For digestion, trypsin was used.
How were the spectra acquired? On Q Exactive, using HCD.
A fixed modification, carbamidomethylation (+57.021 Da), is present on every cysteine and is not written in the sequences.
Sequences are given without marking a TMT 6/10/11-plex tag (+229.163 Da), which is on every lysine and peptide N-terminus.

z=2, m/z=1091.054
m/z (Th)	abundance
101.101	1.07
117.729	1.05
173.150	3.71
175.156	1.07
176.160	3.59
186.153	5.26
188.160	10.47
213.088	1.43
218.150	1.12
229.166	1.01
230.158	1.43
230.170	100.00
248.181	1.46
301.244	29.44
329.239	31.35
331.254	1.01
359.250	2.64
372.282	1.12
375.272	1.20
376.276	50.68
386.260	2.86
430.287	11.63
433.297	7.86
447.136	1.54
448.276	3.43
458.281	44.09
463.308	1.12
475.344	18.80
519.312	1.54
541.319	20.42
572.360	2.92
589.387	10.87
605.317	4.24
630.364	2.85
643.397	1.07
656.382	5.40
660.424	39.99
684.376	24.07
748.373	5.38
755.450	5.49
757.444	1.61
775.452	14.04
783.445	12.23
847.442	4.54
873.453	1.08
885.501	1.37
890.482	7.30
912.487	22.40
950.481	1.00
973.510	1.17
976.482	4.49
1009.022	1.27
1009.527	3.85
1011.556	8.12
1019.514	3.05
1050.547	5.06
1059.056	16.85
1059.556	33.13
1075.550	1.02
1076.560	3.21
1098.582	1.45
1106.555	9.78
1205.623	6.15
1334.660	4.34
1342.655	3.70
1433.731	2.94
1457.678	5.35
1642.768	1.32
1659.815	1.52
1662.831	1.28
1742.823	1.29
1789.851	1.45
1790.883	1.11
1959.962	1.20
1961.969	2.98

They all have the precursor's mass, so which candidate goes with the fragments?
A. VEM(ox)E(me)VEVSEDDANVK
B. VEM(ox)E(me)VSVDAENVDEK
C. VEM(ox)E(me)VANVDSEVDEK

A = VEM(ox)E(me)VEVSEDDANVK. b and y ions that find a matching peak: 18 for A, 8 for B and 8 for C.

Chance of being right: 90%
Identified fragments: 230.170 (intact tag), 301.244 (a1), 329.239 (b1), 359.250 (y1-NH3), 376.276 (y1), 430.287 (a2), 447.136 (SEDD internal), 458.281 (b2), 475.344 (y2), 541.319 (b3-CH4SO), 572.360 (y3-NH3), 589.387 (y3), 605.317 (b3), 643.397 (y4-NH3), 660.424 (y4), 684.376 (b4-CH4SO), 748.373 (b4), 757.444 (y5-H2O), 775.452 (y5), 783.445 (b5-CH4SO), 847.442 (b5), 873.453 (y6-NH3), 890.482 (y6), 912.487 (b6-CH4SO), 976.482 (b6), 1011.556 (b7-CH4SO), 1019.514 (y7), 1059.056 (p-CH4SO²⁺), 1059.556 (p-CH4SO²⁺ iso1), 1075.550 (b7), 1098.582 (b8-CH4SO), 1106.555 (y8), 1205.623 (y9), 1334.660 (y10), 1342.655 (b10-CH4SO), 1433.731 (y11), 1457.678 (b11-CH4SO), 1642.768 (b13-CH4SO)